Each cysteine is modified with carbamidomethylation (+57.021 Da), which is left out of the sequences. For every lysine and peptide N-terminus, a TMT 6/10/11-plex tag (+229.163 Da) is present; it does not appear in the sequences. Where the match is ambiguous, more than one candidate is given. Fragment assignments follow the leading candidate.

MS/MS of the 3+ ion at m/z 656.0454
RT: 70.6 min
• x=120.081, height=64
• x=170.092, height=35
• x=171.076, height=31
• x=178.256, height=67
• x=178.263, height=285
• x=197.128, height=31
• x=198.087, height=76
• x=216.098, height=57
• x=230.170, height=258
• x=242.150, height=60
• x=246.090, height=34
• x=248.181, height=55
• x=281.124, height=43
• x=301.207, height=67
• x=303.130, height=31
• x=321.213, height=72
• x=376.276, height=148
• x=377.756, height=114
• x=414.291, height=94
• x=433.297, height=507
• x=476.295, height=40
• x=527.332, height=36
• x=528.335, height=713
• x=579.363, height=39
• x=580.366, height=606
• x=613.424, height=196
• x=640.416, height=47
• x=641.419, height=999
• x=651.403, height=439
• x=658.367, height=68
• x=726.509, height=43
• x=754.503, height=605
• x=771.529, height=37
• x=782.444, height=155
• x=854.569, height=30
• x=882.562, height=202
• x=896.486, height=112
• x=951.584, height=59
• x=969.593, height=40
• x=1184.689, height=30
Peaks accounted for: 376.276 (y1 +K), 433.297 (y2 +G), 580.366 (y3 +F), 651.403 (y4 +A), 782.444 (y5 +M), 896.486 (y6 +N), 301.207 (b1 +A), 414.291 (b2 +L), 528.335 (b3 +N), 641.419 (b4 +I), 754.503 (b5 +L), 882.562 (b6 +Q), 969.593 (b7 +S), 1184.689 (b9 +TN), 951.584 (b7-H2O), 613.424 (a4), 726.509 (a5), 854.569 (a6), 198.087 (internal QS-H2O), 216.098 (internal QS), 242.150 (internal LQ), 246.090 (internal NM), 303.130 (internal STN), 120.081 (imm F), 230.170 (cleaved tag)
First choice: ALNILQSTNMAFGK (confidence 99%)
Modifications: only the fixed ones
Formula: C82[13C]8H150N20[15N]2O24S
Calculated mass: 1965.1123 Da
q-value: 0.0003

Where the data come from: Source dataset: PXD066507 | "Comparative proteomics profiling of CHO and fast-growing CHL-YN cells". Organism(s): Cricetulus griseus. Sample details: tmt channels: CHO-K1-IgG cells, CHL-YN-IgG cells, lung tissue (triplicates); fraction: 23. Proteolysis: trypsin. Instrument and fragmentation method: Orbitrap Fusion Lumos, HCD.